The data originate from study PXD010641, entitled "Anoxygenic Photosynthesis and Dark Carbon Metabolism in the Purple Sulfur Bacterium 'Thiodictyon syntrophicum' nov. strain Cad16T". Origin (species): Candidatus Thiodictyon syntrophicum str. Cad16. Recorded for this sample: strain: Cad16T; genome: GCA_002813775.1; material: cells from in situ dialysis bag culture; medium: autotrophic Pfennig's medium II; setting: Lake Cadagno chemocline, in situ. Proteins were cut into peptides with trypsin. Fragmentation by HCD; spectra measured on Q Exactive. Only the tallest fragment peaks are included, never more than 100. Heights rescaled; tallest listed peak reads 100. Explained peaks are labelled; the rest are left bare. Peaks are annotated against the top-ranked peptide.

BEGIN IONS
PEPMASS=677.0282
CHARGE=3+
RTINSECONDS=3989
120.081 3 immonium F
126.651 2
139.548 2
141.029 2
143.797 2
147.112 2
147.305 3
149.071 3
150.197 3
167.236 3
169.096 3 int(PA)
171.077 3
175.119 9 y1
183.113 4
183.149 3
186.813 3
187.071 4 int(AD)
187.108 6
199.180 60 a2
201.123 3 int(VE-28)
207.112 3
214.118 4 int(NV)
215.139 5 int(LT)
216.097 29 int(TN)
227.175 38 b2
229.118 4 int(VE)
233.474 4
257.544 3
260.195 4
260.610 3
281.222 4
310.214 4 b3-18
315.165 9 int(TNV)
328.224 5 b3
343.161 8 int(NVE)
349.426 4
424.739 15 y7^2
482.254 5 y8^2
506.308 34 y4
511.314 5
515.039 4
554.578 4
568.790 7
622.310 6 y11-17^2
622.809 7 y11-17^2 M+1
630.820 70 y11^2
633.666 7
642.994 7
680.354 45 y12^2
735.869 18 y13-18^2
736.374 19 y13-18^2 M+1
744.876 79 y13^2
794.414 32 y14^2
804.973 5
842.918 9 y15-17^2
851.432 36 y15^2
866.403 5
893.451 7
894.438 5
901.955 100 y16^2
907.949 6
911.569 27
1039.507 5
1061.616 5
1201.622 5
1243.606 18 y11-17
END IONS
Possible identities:
1. ILTNVEVPAEDRADLFAR: 0.99
Chemical formula: C89H145N25O29
Precursor mass error: -0.6 ppm
Explained intensity: 80%
Protein's organism: Candidatus Thiodictyon
Precursor neutral mass: 2028.063 Da
Order not shown by the fragments: P8-E10, R12-D14, L15-A17